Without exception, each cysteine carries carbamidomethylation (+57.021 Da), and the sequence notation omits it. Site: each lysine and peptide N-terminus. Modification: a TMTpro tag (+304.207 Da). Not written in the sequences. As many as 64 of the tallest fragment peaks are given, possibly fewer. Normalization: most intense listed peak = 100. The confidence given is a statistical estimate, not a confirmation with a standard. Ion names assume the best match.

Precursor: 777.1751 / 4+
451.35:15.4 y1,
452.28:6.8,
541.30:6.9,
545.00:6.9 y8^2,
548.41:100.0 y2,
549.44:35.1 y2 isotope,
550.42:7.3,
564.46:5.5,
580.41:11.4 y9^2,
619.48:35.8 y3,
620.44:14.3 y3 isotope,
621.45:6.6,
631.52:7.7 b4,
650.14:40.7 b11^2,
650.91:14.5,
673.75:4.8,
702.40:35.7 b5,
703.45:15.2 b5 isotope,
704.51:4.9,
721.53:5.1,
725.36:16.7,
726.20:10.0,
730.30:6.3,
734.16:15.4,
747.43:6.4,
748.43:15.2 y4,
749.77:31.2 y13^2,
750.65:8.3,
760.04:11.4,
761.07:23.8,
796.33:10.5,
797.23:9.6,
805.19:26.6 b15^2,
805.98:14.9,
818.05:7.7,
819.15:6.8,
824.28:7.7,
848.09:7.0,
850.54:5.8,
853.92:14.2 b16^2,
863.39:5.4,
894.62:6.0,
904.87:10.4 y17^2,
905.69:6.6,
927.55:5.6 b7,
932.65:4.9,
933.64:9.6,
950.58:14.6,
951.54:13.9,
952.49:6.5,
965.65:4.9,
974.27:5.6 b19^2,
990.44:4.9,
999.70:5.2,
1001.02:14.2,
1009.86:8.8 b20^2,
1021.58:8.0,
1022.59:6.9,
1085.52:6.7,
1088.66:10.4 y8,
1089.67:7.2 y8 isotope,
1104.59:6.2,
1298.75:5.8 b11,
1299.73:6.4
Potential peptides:
#1 PSAAAPQAENGPAAAPAVAAPAATEAPK [highly likely]
Modified residues: only the fixed ones
Error: -1.2 ppm
Intensity explained: 56%
Bond coverage: 12 of 27
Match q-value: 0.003
Protein: Spliceosome associated factor 3, U4/U6 recycling protein (SART3, Q15020)
Taxon: Homo sapiens
Measured neutral mass: 3104.671 Da

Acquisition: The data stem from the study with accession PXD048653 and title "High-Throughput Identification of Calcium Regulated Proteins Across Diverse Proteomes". The sample under study is from Homo sapiens. Sample conditions: strain: HEK293T; material: cell lysate, soluble fraction after heating; treatment: thermal gradient 42-62 °C (PISA); fraction: 2. Peptides were produced with trypsin as the protease. Mass spectrometer Orbitrap Eclipse, fragmentation CID. Fragment m/z values are accurate only to about 0.5.